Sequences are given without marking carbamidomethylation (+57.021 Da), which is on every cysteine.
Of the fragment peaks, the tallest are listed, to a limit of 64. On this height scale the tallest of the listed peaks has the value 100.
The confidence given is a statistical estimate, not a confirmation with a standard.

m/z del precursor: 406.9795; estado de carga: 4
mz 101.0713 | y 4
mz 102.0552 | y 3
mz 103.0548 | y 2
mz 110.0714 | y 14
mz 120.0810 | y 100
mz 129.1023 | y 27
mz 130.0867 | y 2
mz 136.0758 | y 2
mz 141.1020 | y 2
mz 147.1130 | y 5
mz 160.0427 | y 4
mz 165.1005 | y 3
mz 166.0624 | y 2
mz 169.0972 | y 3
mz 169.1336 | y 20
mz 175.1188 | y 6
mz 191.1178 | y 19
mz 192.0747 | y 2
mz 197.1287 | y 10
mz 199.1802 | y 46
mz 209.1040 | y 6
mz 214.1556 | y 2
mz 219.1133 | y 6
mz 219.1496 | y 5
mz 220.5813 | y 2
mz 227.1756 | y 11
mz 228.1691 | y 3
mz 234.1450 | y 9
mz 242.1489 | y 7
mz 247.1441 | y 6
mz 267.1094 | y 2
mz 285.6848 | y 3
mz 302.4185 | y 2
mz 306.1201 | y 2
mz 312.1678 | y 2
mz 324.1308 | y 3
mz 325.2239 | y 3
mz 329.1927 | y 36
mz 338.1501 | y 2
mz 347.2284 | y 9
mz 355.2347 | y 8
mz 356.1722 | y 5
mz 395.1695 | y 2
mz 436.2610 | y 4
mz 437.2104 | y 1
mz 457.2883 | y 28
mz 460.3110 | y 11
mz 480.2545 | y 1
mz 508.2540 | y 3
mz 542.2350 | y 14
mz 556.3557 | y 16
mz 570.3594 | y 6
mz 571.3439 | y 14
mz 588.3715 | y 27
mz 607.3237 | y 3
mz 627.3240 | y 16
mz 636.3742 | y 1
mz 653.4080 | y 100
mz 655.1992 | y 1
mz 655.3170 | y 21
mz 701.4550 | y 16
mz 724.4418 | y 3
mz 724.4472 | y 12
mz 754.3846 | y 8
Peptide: FAHEGLVFAPVKPGR (almost certain, 99%)
Chemical formula: C77H117N21O18
Precursor error: +0.2 ppm
Explained intensity: 67%
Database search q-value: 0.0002
Neutral mass: 1623.889 Da
Order not fixed by the main ion series: F1-A2, E4-G5, P13-G14
Peaks accounted for:
mz 101.0713 | y 4 | ann ?
mz 102.0552 | y 3 | ann immonium E
mz 103.0548 | y 2 | ann ?
mz 110.0714 | y 14 | ann immonium H
mz 120.0810 | y 100 | ann immonium F
mz 129.1023 | y 27 | ann ?
mz 130.0867 | y 2 | ann ?
mz 136.0758 | y 2 | ann ?
mz 141.1020 | y 2 | ann internal-AP-CO
mz 147.1130 | y 5 | ann ?
mz 160.0427 | y 4 | ann ?
mz 165.1005 | y 3 | ann y3++
mz 166.0624 | y 2 | ann ?
mz 169.0972 | y 3 | ann internal-AP
mz 169.1336 | y 20 | ann internal-PV-CO
mz 175.1188 | y 6 | ann y1
mz 191.1178 | y 19 | ann a2
mz 192.0747 | y 2 | ann ?
mz 197.1287 | y 10 | ann internal-PV
mz 199.1802 | y 46 | ann ?
mz 209.1040 | y 6 | ann internal-AH
mz 214.1556 | y 2 | ann ?
mz 219.1133 | y 6 | ann b2
mz 219.1496 | y 5 | ann internal-VF-CO
mz 220.5813 | y 2 | ann ?
mz 227.1756 | y 11 | ann ?
mz 228.1691 | y 3 | ann internal-VK
mz 234.1450 | y 9 | ann ?
mz 242.1489 | y 7 | ann ?
mz 247.1441 | y 6 | ann internal-VF
mz 267.1094 | y 2 | ann internal-HE
mz 285.6848 | y 3 | ann ?
mz 302.4185 | y 2 | ann ?
mz 306.1201 | y 2 | ann internal-HEG-H2O
mz 312.1678 | y 2 | ann y3-NH3
mz 324.1308 | y 3 | ann internal-HEG
mz 325.2239 | y 3 | ann internal-PVK
mz 329.1927 | y 36 | ann y3
mz 338.1501 | y 2 | ann ?
mz 347.2284 | y 9 | ann ?
mz 355.2347 | y 8 | ann ?
mz 356.1722 | y 5 | ann b3
mz 395.1695 | y 2 | ann internal-AHEG
mz 436.2610 | y 4 | ann y8++
mz 437.2104 | y 1 | ann internal-HEGL
mz 457.2883 | y 28 | ann y4
mz 460.3110 | y 11 | ann ?
mz 480.2545 | y 1 | ann ?
mz 508.2540 | y 3 | ann ?
mz 542.2350 | y 14 | ann b5
mz 556.3557 | y 16 | ann y5
mz 570.3594 | y 6 | ann ?
mz 571.3439 | y 14 | ann ?
mz 588.3715 | y 27 | ann ?
mz 607.3237 | y 3 | ann ?
mz 627.3240 | y 16 | ann a6
mz 636.3742 | y 1 | ann y6-NH3
mz 653.4080 | y 100 | ann y6
mz 655.1992 | y 1 | ann ?
mz 655.3170 | y 21 | ann b6
mz 701.4550 | y 16 | ann ?
mz 724.4418 | y 3 | ann ?
mz 724.4472 | y 12 | ann y7
mz 754.3846 | y 8 | ann b7

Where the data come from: Proteolysis: trypsin. MS/MS acquired on Orbitrap Fusion. Fragment m/z values are singly charged equivalents where a charge could be assigned, and as recorded otherwise.